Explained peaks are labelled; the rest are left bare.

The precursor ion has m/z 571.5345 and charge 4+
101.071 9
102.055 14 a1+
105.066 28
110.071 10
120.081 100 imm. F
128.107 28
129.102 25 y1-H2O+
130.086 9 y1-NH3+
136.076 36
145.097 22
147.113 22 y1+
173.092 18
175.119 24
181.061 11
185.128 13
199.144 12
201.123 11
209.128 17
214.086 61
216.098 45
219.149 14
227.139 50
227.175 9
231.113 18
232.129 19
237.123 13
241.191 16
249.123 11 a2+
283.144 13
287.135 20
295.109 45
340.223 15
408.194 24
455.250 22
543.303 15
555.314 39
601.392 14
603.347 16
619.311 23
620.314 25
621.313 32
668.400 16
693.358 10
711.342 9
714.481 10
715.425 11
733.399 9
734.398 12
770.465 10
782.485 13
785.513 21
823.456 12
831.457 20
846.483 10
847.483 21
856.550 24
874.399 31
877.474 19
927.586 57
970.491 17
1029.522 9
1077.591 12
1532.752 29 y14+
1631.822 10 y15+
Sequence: EFEVFVGGLDKDATEDDLRK (confidence 60%)

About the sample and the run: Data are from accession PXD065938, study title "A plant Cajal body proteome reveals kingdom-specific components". The sample was sourced from Nicotiana benthamiana. The sample: material: leaf nuclear fractions and isolated Cajal bodies; extract: fluorescence-activated sorted nuclei and particles, crosslink reversed; method: label-free, Orbitrap Exploris 480, top20 HCD; pooled peak list. Cleaved with trypsin. The software merged each recognised isotope cluster into one peak at charge 1.